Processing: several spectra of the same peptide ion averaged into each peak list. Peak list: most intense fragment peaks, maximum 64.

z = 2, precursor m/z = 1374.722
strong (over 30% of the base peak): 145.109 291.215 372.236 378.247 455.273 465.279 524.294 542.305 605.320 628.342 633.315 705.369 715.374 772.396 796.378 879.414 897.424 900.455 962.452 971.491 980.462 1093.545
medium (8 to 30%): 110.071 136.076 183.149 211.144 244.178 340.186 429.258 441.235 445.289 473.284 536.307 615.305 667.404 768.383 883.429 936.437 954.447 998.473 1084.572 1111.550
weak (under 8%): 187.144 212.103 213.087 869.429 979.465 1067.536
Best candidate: [+144.1021]-VQTC[+57.0215]YTTIPIETLLAQGSYSSK[+144.1021] (prob. 0.99)
Formula: C116[13C]6H198N28[15N]2O39S
Intensity explained: 84%
Bonds covered: 17 of 21
Peaks accounted for:
136.076: imm(Y)
145.109: cleaved tag
183.149: int(IP-CO)
211.144: int(IP)
244.178: b1
291.215: y1
340.186: int(PIE)
372.236: b2
378.247: y2
441.235: int(PIET)
445.289: a3
455.273: b3-H2O
465.279: y3
473.284: b3
605.320: a4
615.305: b4-H2O
628.342: y4
633.315: b4
667.404: int(PIETLL)
705.369: y12-H2O++
715.374: y5
768.383: a5
772.396: y6
796.378: b5
869.429: a6
879.414: b6-H2O
883.429: y7-NH3
897.424: b6
900.455: y7
971.491: y8
980.462: b7-H2O
998.473: b7
1084.572: y9
1093.545: b8-H2O
1111.550: b8

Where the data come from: Source organism: Plasmodium falciparum. Fragmentation mode: HCD.